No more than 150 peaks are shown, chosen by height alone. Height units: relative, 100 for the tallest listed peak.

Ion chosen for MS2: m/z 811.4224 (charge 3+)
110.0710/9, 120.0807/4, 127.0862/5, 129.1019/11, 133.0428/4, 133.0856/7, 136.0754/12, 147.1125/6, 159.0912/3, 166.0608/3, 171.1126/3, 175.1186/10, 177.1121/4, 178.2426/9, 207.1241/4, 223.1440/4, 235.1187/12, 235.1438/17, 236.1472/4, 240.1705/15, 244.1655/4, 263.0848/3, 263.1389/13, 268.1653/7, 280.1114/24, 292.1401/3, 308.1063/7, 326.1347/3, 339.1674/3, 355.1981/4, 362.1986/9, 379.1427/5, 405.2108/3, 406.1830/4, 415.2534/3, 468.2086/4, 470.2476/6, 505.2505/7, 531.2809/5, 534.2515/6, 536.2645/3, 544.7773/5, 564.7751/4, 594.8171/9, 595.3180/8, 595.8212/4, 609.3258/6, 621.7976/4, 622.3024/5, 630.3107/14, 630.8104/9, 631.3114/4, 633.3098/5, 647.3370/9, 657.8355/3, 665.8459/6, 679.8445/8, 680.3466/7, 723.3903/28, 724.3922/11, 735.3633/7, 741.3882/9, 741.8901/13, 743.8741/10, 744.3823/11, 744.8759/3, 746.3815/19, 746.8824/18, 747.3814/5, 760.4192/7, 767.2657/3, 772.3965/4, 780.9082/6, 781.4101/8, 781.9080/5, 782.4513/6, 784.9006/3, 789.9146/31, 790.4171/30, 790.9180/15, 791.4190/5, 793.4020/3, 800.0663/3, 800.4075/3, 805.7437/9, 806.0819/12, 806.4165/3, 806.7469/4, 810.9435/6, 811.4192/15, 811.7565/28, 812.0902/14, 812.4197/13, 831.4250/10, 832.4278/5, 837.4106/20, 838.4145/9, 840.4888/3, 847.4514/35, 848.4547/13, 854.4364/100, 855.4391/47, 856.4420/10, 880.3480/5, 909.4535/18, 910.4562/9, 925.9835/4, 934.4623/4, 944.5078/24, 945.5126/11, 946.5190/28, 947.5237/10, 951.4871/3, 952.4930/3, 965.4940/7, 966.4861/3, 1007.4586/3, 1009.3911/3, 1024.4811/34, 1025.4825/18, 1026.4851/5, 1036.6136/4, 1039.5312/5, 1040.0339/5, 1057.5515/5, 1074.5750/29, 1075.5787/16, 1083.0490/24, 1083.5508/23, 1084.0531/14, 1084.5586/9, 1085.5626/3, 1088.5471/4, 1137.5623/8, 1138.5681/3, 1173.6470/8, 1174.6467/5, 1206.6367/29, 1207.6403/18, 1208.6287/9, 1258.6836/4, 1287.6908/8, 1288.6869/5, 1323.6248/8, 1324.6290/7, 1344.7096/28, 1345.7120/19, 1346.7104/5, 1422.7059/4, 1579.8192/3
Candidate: (+26)-QLSLDRDPHGNVQVSLIETER
Assignment confidence: 0.85
Other candidates: none of these (confidence 0.15)
PTMs: an acetaldehyde adduct on the N-terminus
Calculated monoisotopic mass: 2431.2455 Da
Explained intensity: 61%
Cleavages seen: 15 of 20
Peak assignments: b7 (854.4364), b7 iso1 (855.4391), y7 (847.4514), y14^2 (789.9146), y14^2 iso1 (790.4171), y9 (1074.5750), precursor^3 iso1 (811.7565), y8 (946.5190), y12 (1344.7096), y19^2 (1083.0490), y19^2 iso1 (1083.5508), b7-NH3 (837.4106), y12 iso1 (1345.7120), y9 iso1 (1075.5787), a2 (240.1705), y14^2 iso2 (790.9180), precursor^3 (811.4192), y19^2 iso2 (1084.0531), precursor^3 iso2 (812.0902), b11^2 (630.3107), y7 iso1 (848.4547), precursor^3 iso3 (812.4197), y13^2 iso1 (741.8901), precursor-NH3^3 iso1 (806.0819), int PH (235.1187), b13^2 iso1 (744.3823), y8 iso1 (947.5237), b13^2 (743.8741), y1 (175.1186), b7 iso2 (856.4420), b7-NH3 iso1 (838.4145), y19^2 iso3 (1084.5586), precursor-NH3^3 (805.7437), immonium H (110.0710), y13^2 (741.3882), y5 (647.3370), b11^2 iso1 (630.8104), y11 (1287.6908), y14-H2O^2 iso1 (781.4101), b12^2 (679.8445), y10 (1173.6470), b13-NH3^2 (735.3633), b2 (268.1653), int PHGNV (505.2505), b12^2 iso1 (680.3466), y6 (760.4192), y14-H2O^2 (780.9082), y4 (534.2515), y14-H2O^2 iso2 (781.9080), y10 iso1 (1174.6467), y11 iso1 (1288.6869), b9^2 (544.7773), b11-NH3^2 iso1 (622.3024), y18^2 (1039.5312), y9-NH3 (1057.5515), a1 (127.0862), y18^2 iso1 (1040.0339), y12 iso2 (1346.7104), y14^2 iso3 (791.4190), int PHGNVQ (633.3098), b9 (1088.5471), b11-NH3^2 (621.7976), int PHGN (406.1830), b3 (355.1981), int PH-CO (207.1241), b10-NH3^2 (564.7751), b11^2 iso2 (631.3114), b8-NH3 (934.4623), precursor-NH3^3 iso3 (806.7469), precursor-NH3^3 iso2 (806.4165), b14^2 (793.4020), b8 iso1 (952.4930), b8 (951.4871), int PHG (292.1401), y3 (405.2108), b9-NH3^2 (536.2645), b14-NH3^2 (784.9006)

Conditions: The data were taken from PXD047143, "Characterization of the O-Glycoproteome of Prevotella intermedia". Species sampled: Prevotella intermedia ATCC 25611 = DSM 20706. Prevotella intermedia was fractionated into membrane, soluble, detergent-extracted inner membrane and outer membrane vesicle samples to characterise its O-glycoproteome. Some membrane and vesicle samples were partially deglycosylated with trifluoromethanesulfonic acid. Proteins were separated by SDS-PAGE into 12 gel segments, digested and analysed by LC-MS/MS. Protein digestion was performed with trypsin. Fragment spectra were generated by HCD and measured on Orbitrap Fusion Lumos.